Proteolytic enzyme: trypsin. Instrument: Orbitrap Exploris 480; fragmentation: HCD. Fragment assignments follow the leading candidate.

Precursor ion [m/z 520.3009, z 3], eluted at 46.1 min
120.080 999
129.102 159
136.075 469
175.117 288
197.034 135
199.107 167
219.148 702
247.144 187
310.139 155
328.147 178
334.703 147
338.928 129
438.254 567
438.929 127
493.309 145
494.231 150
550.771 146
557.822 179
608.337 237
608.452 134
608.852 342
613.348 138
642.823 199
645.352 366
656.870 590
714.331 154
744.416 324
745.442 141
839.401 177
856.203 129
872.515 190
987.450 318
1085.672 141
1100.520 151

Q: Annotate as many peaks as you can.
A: {"y1+ +R": 175.117, "y5+": 645.352, "y6+ +V": 744.416, "y7+ +K": 872.515, "y8++ +I": 493.309, "y9++ +E": 557.822, "y11++ +PT": 656.870, "b2+ +FV": 247.144, "a2+": 219.148, "internal PT": 199.107, "internal PTE-H2O": 310.139, "internal PTE": 328.147, "immonium F": 120.080}

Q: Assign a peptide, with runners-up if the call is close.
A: FVPTEIKVELIDR
Estimated probability: 0.99
Close rivals: none

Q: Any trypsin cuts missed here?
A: Number missed: 1, directly after K7.